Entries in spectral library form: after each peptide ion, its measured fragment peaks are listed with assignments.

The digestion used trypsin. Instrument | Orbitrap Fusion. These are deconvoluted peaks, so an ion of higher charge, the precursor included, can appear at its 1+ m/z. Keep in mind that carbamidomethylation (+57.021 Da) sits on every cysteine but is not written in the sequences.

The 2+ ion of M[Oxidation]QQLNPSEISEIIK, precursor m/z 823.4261
BEGIN PEAKS
101.07, 0.20 = imm(Q)
110.07, 0.19
120.08, 0.34
129.10, 0.31 = y1-H2O
130.09, 0.09 = y1-NH3
133.04, 0.13
136.08, 0.15
147.11, 0.21 = y1
160.04, 0.11
165.07, 0.45
178.05, 0.17
210.03, 0.11
212.10, 0.17 = b2-CH4SO
226.15, 0.09
244.17, 0.56
259.08, 0.15 = b2-NH3
260.20, 0.08 = y2
261.09, 0.15
276.10, 0.56 = b2
276.14, 0.09
295.11, 0.08
318.11, 0.26
340.16, 0.16 = b3-CH4SO
359.17, 0.09
389.18, 0.27
404.16, 0.66 = b3
417.18, 0.24
427.22, 0.09 = internal PSEI
437.29, 0.10
465.28, 0.12
482.26, 0.08
517.25, 0.19 = b4
589.36, 0.15 = y5
631.29, 0.11 = b5
676.38, 0.08
756.37, 0.16
795.45, 0.28
1015.57, 1.00 = y9
1129.61, 0.51 = y10
1242.68, 0.13
END PEAKS
Match confidence: 99%